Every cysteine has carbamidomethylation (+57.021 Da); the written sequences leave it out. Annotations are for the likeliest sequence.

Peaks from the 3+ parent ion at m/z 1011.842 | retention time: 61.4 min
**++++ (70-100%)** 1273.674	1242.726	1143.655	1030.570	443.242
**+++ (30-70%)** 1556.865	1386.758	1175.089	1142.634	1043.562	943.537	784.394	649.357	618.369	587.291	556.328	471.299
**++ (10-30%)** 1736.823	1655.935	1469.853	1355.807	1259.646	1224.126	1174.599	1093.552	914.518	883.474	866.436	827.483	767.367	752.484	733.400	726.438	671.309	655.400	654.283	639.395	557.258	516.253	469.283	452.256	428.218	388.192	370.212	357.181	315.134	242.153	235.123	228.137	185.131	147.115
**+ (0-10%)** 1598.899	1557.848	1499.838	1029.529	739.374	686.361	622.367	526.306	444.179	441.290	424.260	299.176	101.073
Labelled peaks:
m/z 147.115: y(1) +K
m/z 649.357: y(11)++
m/z 1224.126: y(20)++
m/z 1259.646: y(21)++ +A
m/z 388.192: b(3) +(-17.03)-QYI
m/z 516.253: b(4) +Q
m/z 587.291: b(5) +A
m/z 686.361: b(6) +V
m/z 1736.823: b(14)
m/z 101.073: immonium Q
Possible sequences:
#1 (-17.03)-QYIQAVYQEVMERDPHQTEFLQAVK (0.90)
Modified residues: cyclisation to pyroglutamate on the N-terminus; Formula: C136H205N35O42S; Calculated mass: 3032.4702 Da; Bond coverage: 6 of 24; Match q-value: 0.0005; Protein match: Glutamate dehydrogenase (CKN69_11265, A0A5F0MCN0); Observed mass: 3032.504 Da; Order taken from the database: Q1-I3, Y7-D14, P15-V24

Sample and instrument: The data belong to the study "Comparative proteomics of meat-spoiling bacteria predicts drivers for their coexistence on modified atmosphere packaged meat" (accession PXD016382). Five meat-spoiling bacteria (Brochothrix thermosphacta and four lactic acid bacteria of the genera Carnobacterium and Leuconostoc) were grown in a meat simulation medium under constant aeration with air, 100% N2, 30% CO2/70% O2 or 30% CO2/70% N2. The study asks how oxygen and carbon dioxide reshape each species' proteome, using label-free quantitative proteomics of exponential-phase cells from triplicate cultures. Experimental condition: material: bacterial cells; medium: meat simulation medium; time: exponential growth phase. Digestion enzyme: trypsin. Which instrument and fragmentation? Q Exactive HF-X and HCD.